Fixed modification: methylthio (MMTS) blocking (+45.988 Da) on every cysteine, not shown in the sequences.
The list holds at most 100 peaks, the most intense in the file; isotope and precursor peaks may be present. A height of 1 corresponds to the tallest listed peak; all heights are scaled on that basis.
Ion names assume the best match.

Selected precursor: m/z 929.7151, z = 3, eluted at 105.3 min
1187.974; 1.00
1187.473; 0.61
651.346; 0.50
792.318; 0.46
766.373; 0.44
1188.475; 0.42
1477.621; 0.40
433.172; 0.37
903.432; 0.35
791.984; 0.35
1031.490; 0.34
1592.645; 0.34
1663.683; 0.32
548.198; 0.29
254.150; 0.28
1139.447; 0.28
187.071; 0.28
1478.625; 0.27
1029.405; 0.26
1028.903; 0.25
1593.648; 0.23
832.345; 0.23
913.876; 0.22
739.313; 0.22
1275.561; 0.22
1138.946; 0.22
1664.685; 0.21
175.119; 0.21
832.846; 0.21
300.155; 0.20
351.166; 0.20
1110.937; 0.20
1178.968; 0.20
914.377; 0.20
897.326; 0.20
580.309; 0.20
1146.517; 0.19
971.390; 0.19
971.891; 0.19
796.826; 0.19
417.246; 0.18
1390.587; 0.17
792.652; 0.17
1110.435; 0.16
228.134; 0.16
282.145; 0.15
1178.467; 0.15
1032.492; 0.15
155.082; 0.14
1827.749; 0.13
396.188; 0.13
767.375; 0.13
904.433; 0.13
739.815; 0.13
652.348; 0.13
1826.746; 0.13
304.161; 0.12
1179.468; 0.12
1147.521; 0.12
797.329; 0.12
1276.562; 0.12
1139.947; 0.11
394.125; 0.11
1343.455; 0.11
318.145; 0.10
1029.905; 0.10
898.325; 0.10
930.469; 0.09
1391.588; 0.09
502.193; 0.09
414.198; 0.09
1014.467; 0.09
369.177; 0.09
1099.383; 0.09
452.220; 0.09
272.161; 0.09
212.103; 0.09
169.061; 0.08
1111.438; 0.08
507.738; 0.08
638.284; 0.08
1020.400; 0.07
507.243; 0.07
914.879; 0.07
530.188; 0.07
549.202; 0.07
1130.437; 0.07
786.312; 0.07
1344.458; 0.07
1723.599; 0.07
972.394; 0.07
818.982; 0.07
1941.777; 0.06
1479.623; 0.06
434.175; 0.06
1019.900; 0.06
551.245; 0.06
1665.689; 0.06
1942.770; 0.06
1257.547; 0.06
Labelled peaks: 155.082 = internal PG, 169.061 = b2-H2O, 175.119 = y1, 187.071 = b2, 212.103 = internal NP, 228.134 = internal IN, 272.161 = a3, 282.145 = b3-H2O, 300.155 = b3, 304.161 = y2, 318.145 = internal PGY, 394.125 = internal YDD, 396.188 = b4-H2O, 414.198 = b4, 417.246 = y3, 433.172 = internal PGYD, 434.175 = internal PGYD M+1, 452.220 = y7++, 507.243 = y8-H2O++, 507.738 = y8-NH3++, 548.198 = internal PGYDD, 549.202 = internal PGYDD M+1, 551.245 = b6-NH3, 580.309 = y4, 638.284 = y10++, 651.346 = y5, 652.348 = y5 M+1, 739.313 = y12++, 739.815 = y12++ M+1, 766.373 = y6, 767.375 = y6 M+1, 796.826 = y13++, 797.329 = y13++ M+1, 832.345 = y14++, 832.846 = y14++ M+1, 903.432 = y7, 904.433 = y7 M+1, 913.876 = y15++, 914.377 = y15++ M+1, 914.879 = y15++ M+2, 971.390 = y16++, 971.891 = y16++ M+1, 972.394 = y16++ M+2, 1014.467 = y8-NH3, 1019.900 = y17-H2O++, 1020.400 = y17-H2O++ M+1, 1028.903 = y17++, 1029.405 = y17++ M+1, 1029.905 = y17++ M+2, 1031.490 = y8, 1032.492 = y8 M+1, 1110.435 = y18++, 1110.937 = y18++ M+1, 1111.438 = y18++ M+2, 1138.946 = y19++, 1139.447 = y19++ M+1, 1139.947 = y19++ M+2, 1146.517 = y9, 1147.521 = y9 M+1, 1178.467 = b11-NH3, 1179.468 = b11-NH3 M+1, 1187.473 = y20++, 1187.974 = y20++ M+1, 1188.475 = y20++ M+2, 1257.547 = y10-H2O, 1275.561 = y10, 1276.562 = y10 M+1, 1390.587 = y11, 1391.588 = y11 M+1, 1477.621 = y12, 1478.625 = y12 M+1, 1479.623 = y12 M+2, 1592.645 = y13, 1593.648 = y13 M+1, 1663.683 = y14, 1664.685 = y14 M+1, 1665.689 = y14 M+2, 1826.746 = y15, 1827.749 = y15 M+1, 1941.777 = y16, 1942.770 = y16 M+1
Call: EGINPGYDDYADSDEDQHDAYLER [99%]
Modified residues: none
Formula: C117H163N31O49
Calculated mass: 2786.1216 Da
Explained intensity: 84%
From protein: FACT complex subunit SSRP1 (Ssrp1, Q08943)
Protein's organism: Mus musculus
Observed mass: 2786.123 Da
Residues the ladder does not order: E1-G2

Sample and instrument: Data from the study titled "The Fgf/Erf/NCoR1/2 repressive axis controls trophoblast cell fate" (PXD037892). The sample was taken from Mus musculus. The protease here was trypsin. The method of fragmentation was HCD.